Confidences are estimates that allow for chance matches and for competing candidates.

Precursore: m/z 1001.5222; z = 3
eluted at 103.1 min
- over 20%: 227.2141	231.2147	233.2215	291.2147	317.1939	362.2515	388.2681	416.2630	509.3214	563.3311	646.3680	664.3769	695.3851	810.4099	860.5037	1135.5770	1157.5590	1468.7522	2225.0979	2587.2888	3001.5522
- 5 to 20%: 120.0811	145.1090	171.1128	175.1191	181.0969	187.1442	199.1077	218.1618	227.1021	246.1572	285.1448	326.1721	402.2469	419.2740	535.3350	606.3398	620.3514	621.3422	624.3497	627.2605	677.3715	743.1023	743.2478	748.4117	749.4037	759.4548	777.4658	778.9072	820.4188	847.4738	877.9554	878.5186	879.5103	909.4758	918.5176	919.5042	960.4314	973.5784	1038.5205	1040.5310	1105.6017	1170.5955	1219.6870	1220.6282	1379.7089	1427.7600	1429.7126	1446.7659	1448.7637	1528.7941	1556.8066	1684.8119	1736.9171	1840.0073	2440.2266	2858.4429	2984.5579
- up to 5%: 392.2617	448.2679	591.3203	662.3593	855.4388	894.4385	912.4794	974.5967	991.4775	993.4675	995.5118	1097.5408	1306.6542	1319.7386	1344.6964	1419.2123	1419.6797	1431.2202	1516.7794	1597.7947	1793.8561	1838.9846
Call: (+144.10)-TAVFTITLNNVSEPTLPEVDADFAK(+144.10) + a sodium ion in place of a proton (+21.982 Da) (site open), 0.90
Protein's organism: Neisseria gonorrhoeae
Precursor neutral mass: 3001.545 Da
Marked peaks:
- 120.0811: imm F
- 145.1090: intact tag
- 171.1128: int. AV
- 181.0969: int. PT-H2O
- 199.1077: int. PT
- 218.1618: a1+
- 227.1021: int. PE
- 246.1572: b1+
- 291.2147: y1+
- 317.1939: b2+
- 326.1721: int. PEV
- 362.2515: y2+
- 388.2681: a3+
- 416.2630: b3+
- 509.3214: y3+
- 535.3350: a4+
- 563.3311: b4+
- 606.3398: y4-H2O+
- 624.3497: y4+
- 627.2605: int. PEVDAD
- 646.3680: b5-H2O+
- 664.3769: b5+
- 677.3715: y5-H2O+
- 695.3851: y5+
- 759.4548: b6-H2O+
- 777.4658: b6+
- 810.4099: y6+
- 860.5037: b7-H2O+
- 878.5186: b7+
- 909.4758: y7+
- 973.5784: b8-H2O+
- 995.5118: precursor-H2O+++
- 1038.5205: y8+
- 1135.5770: y9+
- 1219.6870: b10+
- 1220.6282: y21++
- 1429.7126: y12-NH3+
- 1446.7659: y12+
- 1556.8066: b13+
- 1597.7947: y13+
- 1684.8119: y14+
- 1736.9171: b15-H2O+
- 2440.2266: y21+
- 2587.2888: y22+

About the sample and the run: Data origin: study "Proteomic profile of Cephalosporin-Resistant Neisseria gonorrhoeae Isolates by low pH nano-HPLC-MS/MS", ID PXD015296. The sample comes from Neisseria gonorrhoeae. The sample: material: cells; medium: GC agar; time: 20 h growth; extract: whole-cell lysate, tryptic peptides; itraq channels: reference strain ATCC 49226 (114) and three cephalosporin-resistant clinical isolates (115, 116, 117). Protein cleavage by trypsin. MS instrument: Q Exactive.